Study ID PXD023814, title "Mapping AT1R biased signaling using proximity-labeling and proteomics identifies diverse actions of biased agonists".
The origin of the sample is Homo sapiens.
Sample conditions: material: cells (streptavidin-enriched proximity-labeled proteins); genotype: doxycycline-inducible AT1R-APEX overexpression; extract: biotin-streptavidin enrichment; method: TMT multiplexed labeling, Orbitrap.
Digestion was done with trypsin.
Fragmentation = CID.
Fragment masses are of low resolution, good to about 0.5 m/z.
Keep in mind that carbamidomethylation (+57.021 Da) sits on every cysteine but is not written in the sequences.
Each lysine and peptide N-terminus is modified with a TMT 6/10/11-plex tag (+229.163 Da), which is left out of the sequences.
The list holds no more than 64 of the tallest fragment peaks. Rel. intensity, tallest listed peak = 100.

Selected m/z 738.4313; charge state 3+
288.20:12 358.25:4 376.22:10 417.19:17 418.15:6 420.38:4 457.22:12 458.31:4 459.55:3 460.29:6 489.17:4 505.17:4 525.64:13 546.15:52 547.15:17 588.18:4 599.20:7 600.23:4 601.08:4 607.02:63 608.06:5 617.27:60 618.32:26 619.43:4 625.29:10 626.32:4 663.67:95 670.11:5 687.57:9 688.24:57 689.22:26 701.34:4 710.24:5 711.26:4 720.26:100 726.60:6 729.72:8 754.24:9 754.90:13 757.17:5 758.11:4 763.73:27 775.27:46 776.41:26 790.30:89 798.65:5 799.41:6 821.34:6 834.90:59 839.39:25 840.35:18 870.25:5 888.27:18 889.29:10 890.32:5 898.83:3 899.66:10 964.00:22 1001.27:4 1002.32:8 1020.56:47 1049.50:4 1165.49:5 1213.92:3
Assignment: QVPALTPLYLLSAAEEIR - very high
Precursor mass error: +2.3 ppm; Species: Homo sapiens; Order not shown by the fragments: P3-A4, L5-T6, P7-L8
Fragment annotation: 288.20 [y2] | 358.25 [b1] | 417.19 [y3] | 418.15 [y3 iso1] | 457.22 [b2] | 458.31 [b2 iso1] | 546.15 [y4] | 547.15 [y4 iso1] | 599.20 [y5-H2O] | 607.02 [b9++] | 617.27 [y5] | 618.32 [y5 iso1] | 625.29 [b4] | 626.32 [b4 iso1] | 663.67 [b10++] | 687.57 [y12++] | 688.24 [y6] | 689.22 [y6 iso1] | 720.26 [b11++ or b5-H2O] | 754.90 [b12-H2O++ or b12-NH3++] | 763.73 [b12++] | 775.27 [y7] | 776.41 [y7 iso1] | 834.90 [b14++] | 839.39 [b6] | 840.35 [b6 iso1] | 888.27 [y8] | 889.29 [y8 iso1] | 898.83 [b15++] | 964.00 [b16++] | 1020.56 [b17++] | 1049.50 [b8]